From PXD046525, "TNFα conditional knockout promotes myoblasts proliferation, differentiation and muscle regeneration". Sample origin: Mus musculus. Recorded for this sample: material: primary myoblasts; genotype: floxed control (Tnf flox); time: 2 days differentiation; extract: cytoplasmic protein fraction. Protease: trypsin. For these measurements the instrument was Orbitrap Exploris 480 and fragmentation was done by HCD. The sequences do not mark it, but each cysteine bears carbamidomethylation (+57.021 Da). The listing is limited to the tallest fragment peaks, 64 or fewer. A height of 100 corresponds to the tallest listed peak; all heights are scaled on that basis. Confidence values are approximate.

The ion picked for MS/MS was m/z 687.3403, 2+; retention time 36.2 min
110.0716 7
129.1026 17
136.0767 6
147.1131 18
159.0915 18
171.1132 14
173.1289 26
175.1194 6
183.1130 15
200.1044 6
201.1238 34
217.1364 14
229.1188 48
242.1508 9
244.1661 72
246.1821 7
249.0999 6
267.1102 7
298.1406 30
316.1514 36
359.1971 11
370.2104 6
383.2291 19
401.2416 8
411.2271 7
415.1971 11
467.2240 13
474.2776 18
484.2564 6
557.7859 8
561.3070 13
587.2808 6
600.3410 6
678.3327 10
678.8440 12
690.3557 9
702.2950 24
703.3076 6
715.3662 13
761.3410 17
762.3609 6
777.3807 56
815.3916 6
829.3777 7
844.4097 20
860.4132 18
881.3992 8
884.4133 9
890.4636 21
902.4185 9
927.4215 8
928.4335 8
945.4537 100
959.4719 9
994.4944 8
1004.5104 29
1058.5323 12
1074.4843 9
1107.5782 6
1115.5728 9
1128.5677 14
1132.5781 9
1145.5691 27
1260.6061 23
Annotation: 129.1026 y1-H2O; 147.1131 y1; 201.1238 a2; 229.1188 b2; 242.1508 int QL; 244.1661 y2; 298.1406 b3-H2O; 316.1514 b3; 359.1971 y3; 411.2271 b4-H2O; 600.3410 y5; 678.3327 precursor-H2O++; 715.3662 y6; 844.4097 y7; 884.4133 b8-H2O; 902.4185 b8; 928.4335 y8-NH3; 945.4537 y8; 1058.5323 y9; 1145.5691 y10; 1260.6061 y11
Proposed sequence: LDSITEDQLDPK
ID confidence: probable
PTMs: none
Precursor error: -4.5 ppm
Cleavages seen: 11 of 11
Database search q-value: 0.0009
Observed mass: 1372.666 Da
Order not shown by the fragments: none